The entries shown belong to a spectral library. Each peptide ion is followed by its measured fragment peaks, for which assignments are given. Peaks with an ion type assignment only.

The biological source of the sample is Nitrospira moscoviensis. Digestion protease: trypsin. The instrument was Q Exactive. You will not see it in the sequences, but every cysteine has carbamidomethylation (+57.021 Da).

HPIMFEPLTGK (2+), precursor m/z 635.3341
102.05	3	immonium E
110.07	100	immonium H
120.08	6	immonium F
129.10	28	y1-H2O
130.09	11	y1-NH3
147.11	23	y1
159.07	2	int. TG
183.15	42	int. PI-CO
186.12	9	y2-H2O
187.11	3	y2-NH3
204.13	39	y2
211.14	29	int. PI
217.14	3	int. IM-CO
235.12	52	b2
245.13	3	int. IM
277.12	3	int. FE
279.11	3	int. MF
287.17	4	y3-H2O
294.18	6	int. PLT-H2O
305.18	34	y3
312.19	8	int. PLT
330.19	31	b3-H2O
342.18	6	int. PIM
348.20	4	b3
369.17	3	b6-H2O++
369.21	2	int. PLTG
374.17	2	int. FEP
418.26	2	y4
461.23	2	b4-H2O
479.24	4	b4
489.25	3	int. PIMF
497.30	6	y5-H2O
515.32	42	y5
608.30	3	b5-H2O
618.29	6	int. PIMFE
626.33	19	prec-H2O++
644.36	3	y6
737.34	18	b6-H2O
755.35	17	b6
791.43	7	y7
922.47	18	y8
947.48	9	b8-H2O
Assignment confidence: 0.99

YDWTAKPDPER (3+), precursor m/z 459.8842
102.05	7	immonium E
136.08	99	immonium Y
159.09	100	immonium W
175.12	28	y1
251.10	11	a2
279.10	6	b2
371.20	8	y6++
401.21	86	y3
457.24	6	y8++
489.22	5	b8++
613.29	34	y5
913.46	5	y8
Assignment confidence: 0.99